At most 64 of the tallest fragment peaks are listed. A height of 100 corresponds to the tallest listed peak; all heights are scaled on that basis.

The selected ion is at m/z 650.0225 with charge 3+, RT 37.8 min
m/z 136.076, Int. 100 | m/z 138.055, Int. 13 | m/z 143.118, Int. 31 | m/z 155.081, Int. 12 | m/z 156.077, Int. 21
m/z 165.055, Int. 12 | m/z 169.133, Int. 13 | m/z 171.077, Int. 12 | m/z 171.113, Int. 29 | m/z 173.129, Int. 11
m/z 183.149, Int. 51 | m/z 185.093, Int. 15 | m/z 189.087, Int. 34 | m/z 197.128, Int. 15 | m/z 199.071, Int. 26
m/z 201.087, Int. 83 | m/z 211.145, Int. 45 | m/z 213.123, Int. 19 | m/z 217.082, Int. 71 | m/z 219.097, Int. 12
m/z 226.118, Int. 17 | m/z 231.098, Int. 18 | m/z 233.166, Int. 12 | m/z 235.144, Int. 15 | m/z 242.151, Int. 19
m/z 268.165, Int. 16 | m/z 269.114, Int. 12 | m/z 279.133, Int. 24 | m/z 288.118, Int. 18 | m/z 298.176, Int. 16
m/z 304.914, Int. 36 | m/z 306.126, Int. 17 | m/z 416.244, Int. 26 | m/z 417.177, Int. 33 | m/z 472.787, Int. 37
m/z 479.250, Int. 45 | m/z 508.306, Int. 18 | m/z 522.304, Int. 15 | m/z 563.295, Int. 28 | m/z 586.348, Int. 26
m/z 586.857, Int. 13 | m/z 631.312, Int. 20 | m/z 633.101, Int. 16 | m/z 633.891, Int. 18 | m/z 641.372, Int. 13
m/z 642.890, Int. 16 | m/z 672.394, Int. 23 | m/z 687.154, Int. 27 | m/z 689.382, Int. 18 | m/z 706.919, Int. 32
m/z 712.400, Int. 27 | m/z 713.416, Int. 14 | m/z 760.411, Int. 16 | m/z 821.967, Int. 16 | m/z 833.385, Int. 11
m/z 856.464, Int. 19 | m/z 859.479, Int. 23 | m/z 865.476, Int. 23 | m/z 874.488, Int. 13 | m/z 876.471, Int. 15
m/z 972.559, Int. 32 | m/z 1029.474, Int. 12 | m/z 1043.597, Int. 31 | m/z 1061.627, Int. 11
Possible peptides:
  VADRKAAFLAKLQTESEA | near certain
Modified residues: none
Precursor error: +1.6 ppm
Source protein: Large ribosomal subunit protein uL18 (HERILL_LOCUS8673, A0A7R8URU5)
Protein positions: 281-298
Species: Hermetia illucens
Ion assignments: 143.12 (a(2)); 171.11 (b(2)); 201.09 (y(2)-H2O); 219.10 (y(2)); 288.12 (y(3)-H2O); 306.13 (y(3)); 522.30 (b(10)^2); 586.35 (b(11)^2); 633.89 (b(12)-H2O^2); 641.37 (b(6)); 642.89 (b(12)^2); 706.92 (b(13)^2); 712.40 (b(7)); 821.97 (b(15)^2); 856.46 (b(16)-H2O^2); 859.48 (b(8)); 865.48 (b(16)^2); 972.56 (b(9)); 1043.60 (b(10))

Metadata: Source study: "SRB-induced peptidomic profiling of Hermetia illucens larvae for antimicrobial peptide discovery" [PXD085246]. The analysed material came from Hermetia illucens. Sample details: material: whole larvae; time: fifth-instar larvae, 24 h after challenge; treatment: untreated control; extract: 8 M urea lysate, ultrafiltration filtrate (peptides). Note that the peptides were measured with no protease digestion. These are HCD spectra acquired on Q Exactive HF-X.